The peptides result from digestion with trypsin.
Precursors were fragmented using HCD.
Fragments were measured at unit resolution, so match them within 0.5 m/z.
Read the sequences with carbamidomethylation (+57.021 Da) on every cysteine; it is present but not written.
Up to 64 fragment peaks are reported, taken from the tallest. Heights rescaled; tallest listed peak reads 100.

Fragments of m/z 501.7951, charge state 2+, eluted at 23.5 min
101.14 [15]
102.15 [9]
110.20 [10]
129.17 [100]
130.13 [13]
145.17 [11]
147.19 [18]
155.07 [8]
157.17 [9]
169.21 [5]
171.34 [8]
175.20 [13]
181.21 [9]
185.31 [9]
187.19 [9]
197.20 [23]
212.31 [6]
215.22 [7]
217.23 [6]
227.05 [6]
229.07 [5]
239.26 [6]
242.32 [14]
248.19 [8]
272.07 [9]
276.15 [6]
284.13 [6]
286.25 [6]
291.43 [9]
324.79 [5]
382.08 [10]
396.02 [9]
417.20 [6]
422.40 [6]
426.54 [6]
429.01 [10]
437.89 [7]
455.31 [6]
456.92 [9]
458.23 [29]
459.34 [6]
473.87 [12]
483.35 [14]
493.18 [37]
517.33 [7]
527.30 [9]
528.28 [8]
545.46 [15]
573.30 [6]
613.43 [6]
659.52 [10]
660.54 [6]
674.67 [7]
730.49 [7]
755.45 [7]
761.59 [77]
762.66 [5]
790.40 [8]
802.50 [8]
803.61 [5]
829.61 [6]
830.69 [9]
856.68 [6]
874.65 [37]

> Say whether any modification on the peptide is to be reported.
No modification to report.

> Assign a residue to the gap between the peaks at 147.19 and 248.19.
The spacing comes out at 101.00. That corresponds to threonine (T), residue mass 101.05.

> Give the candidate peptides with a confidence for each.
#1 KISESPLTK | 99%

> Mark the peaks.
101.14 = a1, 129.17 = y1-H2O, 147.19 = y1, 242.32 = b2, 248.19 = y2, 429.01 = b8++ or y8-H2O++, 437.89 = y8++, 458.23 = b4 or y4, 493.18 = prec-H2O++, 527.30 = b5-H2O, 545.46 = y5, 755.45 = b7, 761.59 = y7, 762.66 = y7 13C, 874.65 = y8

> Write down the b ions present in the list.
b2 and b7.

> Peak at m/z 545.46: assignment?
Ion y5 is the peak at m/z 545.46: the last 5 residues (SPLTK), charge 1+.

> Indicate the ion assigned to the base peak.
The peak at m/z 129.17 comes from y1-H2O, that is, the last residue (K), charge 1+ after loss of water.